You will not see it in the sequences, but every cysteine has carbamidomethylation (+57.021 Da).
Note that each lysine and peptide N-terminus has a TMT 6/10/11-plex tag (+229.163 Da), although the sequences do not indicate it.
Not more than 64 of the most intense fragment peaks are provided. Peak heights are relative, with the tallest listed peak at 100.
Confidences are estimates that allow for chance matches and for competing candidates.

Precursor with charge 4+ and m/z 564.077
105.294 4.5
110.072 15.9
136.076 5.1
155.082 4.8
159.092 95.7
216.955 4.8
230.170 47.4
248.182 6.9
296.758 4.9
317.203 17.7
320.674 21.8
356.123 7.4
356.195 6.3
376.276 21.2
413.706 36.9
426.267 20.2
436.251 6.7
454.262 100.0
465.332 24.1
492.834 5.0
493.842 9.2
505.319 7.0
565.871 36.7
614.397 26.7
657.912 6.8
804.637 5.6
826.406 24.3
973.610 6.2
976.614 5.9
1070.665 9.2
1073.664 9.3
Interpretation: SHWADLSPGSGPVKK (confident, 99%)
Modifications: only the fixed ones
Precursor neutral mass: 2252.279 Da
Peptide ends: one end was not made by the enzyme
Order taken from the database: G9-S10, P12-K14
Ion assignments: 376.276 -> y(1); 465.332 -> y(4)^2; 493.842 -> y(5)^2; 565.871 -> y(7)^2; 614.397 -> y(8)^2; 657.912 -> y(9)^2; 317.203 -> b(1); 454.262 -> b(2); 320.674 -> b(3)^2; 356.195 -> b(4)^2; 826.406 -> b(5); 413.706 -> b(5)^2; 436.251 -> b(2)-H2O; 426.267 -> a(2); 155.082 -> int(PG); 110.072 -> imm(H); 159.092 -> imm(W); 230.170 -> whole tag

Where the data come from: Organism: Danio rerio. Recorded for this sample: material: liver; time: 21 days exposure. Cleaved with trypsin. Analysis was carried out on Q Exactive.